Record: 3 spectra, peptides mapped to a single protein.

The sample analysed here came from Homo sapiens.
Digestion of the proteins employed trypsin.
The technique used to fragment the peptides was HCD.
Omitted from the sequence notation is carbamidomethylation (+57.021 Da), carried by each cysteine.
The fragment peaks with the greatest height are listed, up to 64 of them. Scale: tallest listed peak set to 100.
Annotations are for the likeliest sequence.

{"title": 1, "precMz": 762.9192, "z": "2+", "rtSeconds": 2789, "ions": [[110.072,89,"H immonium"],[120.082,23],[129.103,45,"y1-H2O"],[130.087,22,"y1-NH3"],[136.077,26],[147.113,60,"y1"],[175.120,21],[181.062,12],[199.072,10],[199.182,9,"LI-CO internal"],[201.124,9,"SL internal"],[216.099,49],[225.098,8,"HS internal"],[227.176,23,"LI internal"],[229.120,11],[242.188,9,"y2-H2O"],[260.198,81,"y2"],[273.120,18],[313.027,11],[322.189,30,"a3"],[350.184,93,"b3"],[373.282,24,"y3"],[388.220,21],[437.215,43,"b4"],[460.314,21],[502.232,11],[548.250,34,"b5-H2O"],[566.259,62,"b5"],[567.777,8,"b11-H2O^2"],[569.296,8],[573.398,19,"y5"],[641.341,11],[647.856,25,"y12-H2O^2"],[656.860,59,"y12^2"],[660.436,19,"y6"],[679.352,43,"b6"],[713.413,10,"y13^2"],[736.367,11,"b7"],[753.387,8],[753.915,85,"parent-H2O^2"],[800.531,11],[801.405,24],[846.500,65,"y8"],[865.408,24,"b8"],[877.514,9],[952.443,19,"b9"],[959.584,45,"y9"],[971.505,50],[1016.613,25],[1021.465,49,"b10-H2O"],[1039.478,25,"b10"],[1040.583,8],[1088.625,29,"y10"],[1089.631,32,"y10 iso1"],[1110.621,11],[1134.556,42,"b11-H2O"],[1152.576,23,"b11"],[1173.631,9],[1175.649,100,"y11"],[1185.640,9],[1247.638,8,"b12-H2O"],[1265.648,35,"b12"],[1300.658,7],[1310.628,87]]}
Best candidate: [Acetyl]-GLHSELGESSLILK (confidence 0.99)

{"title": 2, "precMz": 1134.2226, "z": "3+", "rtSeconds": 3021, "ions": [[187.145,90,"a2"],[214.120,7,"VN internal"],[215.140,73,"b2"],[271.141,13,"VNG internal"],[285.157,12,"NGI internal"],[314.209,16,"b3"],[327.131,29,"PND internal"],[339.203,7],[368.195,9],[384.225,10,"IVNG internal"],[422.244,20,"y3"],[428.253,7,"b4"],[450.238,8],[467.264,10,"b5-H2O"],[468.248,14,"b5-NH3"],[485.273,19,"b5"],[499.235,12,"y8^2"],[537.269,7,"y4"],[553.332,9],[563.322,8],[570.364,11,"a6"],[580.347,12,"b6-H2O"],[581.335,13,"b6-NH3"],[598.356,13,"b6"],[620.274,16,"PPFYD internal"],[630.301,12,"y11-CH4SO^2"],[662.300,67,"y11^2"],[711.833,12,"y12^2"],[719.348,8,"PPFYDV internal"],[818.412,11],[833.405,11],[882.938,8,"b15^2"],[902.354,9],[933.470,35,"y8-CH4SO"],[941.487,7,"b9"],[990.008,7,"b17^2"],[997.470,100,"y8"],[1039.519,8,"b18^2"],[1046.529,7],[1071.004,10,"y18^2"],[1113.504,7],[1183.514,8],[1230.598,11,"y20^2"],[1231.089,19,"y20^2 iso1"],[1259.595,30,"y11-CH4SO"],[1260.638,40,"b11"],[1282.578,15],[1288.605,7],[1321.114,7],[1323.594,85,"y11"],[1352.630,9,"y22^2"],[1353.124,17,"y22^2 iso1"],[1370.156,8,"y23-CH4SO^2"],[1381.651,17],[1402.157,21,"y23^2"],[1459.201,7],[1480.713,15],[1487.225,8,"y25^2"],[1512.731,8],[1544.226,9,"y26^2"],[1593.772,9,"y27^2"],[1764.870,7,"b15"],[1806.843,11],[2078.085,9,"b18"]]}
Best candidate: TIVNGIVEDYRPPFYDVVPNDPSFEDM[Oxidation]KK (confidence 0.99)

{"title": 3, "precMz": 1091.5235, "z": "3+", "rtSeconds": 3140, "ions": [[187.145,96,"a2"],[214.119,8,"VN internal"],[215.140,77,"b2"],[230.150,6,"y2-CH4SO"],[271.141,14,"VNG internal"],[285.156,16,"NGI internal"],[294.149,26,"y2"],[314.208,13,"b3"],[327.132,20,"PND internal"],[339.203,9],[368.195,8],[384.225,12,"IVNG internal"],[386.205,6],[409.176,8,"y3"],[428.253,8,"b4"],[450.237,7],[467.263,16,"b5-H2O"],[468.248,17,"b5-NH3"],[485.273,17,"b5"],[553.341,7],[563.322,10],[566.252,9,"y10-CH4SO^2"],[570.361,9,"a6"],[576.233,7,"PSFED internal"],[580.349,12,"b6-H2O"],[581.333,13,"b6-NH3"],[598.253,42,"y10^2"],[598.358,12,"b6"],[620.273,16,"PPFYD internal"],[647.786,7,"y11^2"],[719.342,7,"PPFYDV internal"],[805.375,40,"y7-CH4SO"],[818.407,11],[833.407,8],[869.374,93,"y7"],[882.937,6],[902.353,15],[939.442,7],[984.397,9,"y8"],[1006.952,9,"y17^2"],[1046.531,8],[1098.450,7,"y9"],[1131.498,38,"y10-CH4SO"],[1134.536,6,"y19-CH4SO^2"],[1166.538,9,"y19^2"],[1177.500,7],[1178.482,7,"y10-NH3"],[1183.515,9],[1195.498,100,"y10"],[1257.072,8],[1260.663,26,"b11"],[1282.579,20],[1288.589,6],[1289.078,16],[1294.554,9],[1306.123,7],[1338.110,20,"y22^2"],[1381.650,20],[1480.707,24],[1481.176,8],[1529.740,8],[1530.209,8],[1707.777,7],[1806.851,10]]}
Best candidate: TIVNGIVEDYRPPFYDVVPNDPSFEDM[Oxidation]K (confidence 0.99)

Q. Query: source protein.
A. Activin receptor type-1-like (ACVRL1, P37023).

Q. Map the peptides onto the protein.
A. GLHSELGESSLILK (152-165), TIVNGIVEDYRPPFYDVVPNDPSFEDMK (412-439), TIVNGIVEDYRPPFYDVVPNDPSFEDMKK (412-440).

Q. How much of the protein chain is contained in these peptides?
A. 43 of 503 residues covered (9%).